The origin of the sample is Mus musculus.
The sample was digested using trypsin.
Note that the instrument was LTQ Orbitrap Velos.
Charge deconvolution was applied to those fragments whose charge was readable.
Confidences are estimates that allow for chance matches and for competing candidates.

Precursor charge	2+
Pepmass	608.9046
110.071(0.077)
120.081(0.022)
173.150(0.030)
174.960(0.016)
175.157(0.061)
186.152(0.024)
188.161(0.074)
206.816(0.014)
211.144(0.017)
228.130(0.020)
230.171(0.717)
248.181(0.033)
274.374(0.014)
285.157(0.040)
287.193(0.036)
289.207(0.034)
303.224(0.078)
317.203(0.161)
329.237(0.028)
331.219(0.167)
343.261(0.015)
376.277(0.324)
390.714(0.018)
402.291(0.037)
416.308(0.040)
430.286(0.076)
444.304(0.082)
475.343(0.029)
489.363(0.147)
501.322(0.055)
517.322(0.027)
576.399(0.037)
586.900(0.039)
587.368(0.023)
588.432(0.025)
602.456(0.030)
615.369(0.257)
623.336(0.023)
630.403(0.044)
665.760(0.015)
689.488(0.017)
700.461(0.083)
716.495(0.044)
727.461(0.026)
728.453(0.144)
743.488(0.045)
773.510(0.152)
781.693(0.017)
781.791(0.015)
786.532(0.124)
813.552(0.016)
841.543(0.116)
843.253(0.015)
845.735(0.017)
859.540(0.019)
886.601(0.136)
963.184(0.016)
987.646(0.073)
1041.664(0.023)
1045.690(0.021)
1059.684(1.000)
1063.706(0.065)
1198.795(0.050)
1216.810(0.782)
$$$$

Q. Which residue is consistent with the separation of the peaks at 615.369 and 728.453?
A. Spacing 113.084 -> leucine or isoleucine (L/I), residue mass 113.084.

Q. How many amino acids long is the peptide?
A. 7 residues in total.

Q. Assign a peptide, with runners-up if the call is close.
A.
#1 [+229.1629]-TLGNILK[+229.1629]: 95%

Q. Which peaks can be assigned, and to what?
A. 230.171 whole tag; 285.157 int LGN; 303.224 a1; 331.219 b1; 376.277 y1; 416.308 a2; 444.304 b2; 489.363 y2; 501.322 b3; 615.369 b4; 700.461 a5; 716.495 y4; 728.453 b5; 773.510 y5; 841.543 b6; 886.601 y6; 1216.810 p